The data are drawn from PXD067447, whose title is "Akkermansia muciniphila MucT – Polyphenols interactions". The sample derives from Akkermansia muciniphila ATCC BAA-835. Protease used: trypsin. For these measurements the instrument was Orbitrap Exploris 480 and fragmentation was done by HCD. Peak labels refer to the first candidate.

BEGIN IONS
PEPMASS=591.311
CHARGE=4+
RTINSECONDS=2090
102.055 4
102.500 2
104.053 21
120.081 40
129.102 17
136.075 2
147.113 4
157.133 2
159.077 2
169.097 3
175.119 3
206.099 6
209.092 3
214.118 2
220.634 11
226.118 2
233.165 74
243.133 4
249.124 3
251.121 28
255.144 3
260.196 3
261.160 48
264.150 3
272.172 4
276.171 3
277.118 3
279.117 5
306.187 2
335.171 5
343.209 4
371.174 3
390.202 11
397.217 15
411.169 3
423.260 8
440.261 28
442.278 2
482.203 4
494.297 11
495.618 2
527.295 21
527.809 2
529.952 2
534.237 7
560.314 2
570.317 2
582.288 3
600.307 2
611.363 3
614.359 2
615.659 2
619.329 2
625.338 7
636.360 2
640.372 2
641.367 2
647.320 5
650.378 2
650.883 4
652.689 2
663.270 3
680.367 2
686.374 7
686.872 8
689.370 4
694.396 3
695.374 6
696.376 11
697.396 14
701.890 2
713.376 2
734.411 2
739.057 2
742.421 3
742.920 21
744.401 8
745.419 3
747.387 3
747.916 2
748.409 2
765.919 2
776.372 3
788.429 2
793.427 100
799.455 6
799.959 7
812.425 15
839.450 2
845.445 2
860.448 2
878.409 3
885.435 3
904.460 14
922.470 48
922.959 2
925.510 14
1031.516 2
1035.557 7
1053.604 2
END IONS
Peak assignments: 102.055 immonium E, 104.053 immonium M, 120.081 immonium F, 175.119 y1, 220.634 y4^2+, 251.121 a2, 255.144 y2-NH3, 264.150 y5^2+, 272.172 y2, 279.117 b2, 343.209 y3, 440.261 y4, 495.618 y14^3+, 527.295 y5, 640.372 y6, 680.367 y7-NH3, 686.374 y13^2+, 686.872 y13^2+ iso1, 695.374 y19^3+, 697.396 y7, 742.920 y14^2+, 744.401 y20^3+, 799.455 y15^2+, 799.959 y15^2+ iso1, 812.425 y8, 878.409 b7, 925.510 y9, 1053.604 y10
Top hit: MFEDNKLLGNFKLDGISPAPR
Certainty: very strong
Mods: none | Formula: C106H168N28O31S | Intensity explained: 36% | Cleavages seen: 15 of 20 | Protein: Chaperone protein DnaK (dnaK, B2UKV6) | Protein's organism: Akkermansia muciniphila | Neutral mass: 2361.215 Da | Residues whose order the peaks leave open: E3-K6, G9-F11